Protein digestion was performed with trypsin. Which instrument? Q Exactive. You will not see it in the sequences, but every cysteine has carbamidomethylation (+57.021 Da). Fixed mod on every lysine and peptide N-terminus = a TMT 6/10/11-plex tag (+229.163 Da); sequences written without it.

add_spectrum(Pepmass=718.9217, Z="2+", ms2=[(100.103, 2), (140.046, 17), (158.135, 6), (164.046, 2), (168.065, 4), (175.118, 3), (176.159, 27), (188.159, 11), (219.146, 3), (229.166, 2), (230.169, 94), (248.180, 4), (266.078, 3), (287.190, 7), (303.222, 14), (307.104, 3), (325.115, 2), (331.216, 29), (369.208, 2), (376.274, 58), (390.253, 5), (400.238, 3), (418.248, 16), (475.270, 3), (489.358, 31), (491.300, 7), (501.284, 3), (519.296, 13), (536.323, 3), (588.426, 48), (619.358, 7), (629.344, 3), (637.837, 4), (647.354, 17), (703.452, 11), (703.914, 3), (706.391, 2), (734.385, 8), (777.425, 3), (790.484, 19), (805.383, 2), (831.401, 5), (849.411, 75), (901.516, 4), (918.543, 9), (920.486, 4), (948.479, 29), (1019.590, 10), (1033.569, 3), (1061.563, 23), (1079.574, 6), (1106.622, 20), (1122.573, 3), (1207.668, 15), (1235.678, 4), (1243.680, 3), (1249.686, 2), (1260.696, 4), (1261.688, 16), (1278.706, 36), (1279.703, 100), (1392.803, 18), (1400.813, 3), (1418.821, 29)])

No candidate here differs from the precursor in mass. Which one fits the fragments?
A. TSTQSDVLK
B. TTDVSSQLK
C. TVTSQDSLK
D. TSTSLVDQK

Answer: A
Matched b and y fragment ions: 16 for A, 6 for B, 6 for C and 9 for D.

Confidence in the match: high, 99%
Fragment assignments: 376.274 y(1) | 489.358 y(2) | 588.426 y(3) | 703.452 y(4) | 790.484 y(5) | 918.543 y(6) | 1019.590 y(7) | 1106.622 y(8) | 331.216 b(1) | 418.248 b(2) | 519.296 b(3) | 647.354 b(4) | 734.385 b(5) | 849.411 b(6) | 948.479 b(7) | 1061.563 b(8) | 901.516 y(6)-NH3 | 400.238 b(2)-H2O | 501.284 b(3)-H2O | 629.344 b(4)-H2O | 831.401 b(6)-H2O | 303.222 a(1) | 390.253 a(2) | 491.300 a(3) | 619.358 a(4) | 706.391 a(5) | 920.486 a(7) | 1033.569 a(8) | 230.169 tag ion